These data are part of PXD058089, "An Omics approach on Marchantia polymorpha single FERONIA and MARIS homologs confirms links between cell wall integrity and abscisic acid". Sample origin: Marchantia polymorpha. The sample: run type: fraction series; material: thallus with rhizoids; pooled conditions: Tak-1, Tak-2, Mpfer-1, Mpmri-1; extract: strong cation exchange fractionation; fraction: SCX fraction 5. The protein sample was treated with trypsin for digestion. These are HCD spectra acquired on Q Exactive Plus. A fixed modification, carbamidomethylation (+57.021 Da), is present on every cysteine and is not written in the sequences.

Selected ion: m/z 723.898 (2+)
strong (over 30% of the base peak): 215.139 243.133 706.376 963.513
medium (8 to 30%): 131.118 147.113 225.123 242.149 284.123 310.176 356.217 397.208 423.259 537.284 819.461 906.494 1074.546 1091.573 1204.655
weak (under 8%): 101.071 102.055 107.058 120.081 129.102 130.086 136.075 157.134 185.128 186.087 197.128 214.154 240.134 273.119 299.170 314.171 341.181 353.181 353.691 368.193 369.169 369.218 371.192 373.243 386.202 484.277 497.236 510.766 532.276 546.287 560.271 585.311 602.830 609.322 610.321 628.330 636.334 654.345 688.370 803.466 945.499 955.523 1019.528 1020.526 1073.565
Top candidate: LELQGSLPADLYK (very high)
Mods: none
Elemental formula: C66H107N15O21
Monoisotopic mass: 1445.7766 Da
Backbone bonds with an ion: 10 of 12
From protein: Leucine-rich repeat-containing N-terminal plant-type domain-containing protein (AXG93_3235s1060, A0A176WNX8)
Location: 147-159
Taxon: Marchantia polymorpha
Measured neutral mass: 1445.781 Da
Residues whose order the peaks leave open: L1-E2, A9-D10
Peak annotations:
y1: 147.113
y2: 310.176
y3: 423.259
y5: 609.322
y6: 706.376
y6++: 353.691
y7: 819.461
y8: 906.494
y9: 963.513
y10: 1091.573
y10++: 546.287
y11: 1204.655
y11++: 602.830
b2: 243.133
b3: 356.217
b4: 484.277
b6: 628.330
y1-H2O: 129.102
y1-NH3: 130.086
y6-H2O: 688.370
y9-H2O: 945.499
y10-H2O: 1073.565
y10-NH3: 1074.546
y10-H2O++: 537.284
b2-H2O: 225.123
b6-H2O: 610.321
a2: 215.139
int. QG: 186.087
int. LQ-CO: 214.154
int. LQ: 242.149
int. QGS: 273.119
int. PAD: 284.123
int. LQG: 299.170
int. ELQ-H2O: 353.181
int. ELQ: 371.192
int. LQGS: 386.202
int. LPAD: 397.208
int. PADLY: 560.271
Q immonium: 101.071
E immonium: 102.055
Y immonium: 136.075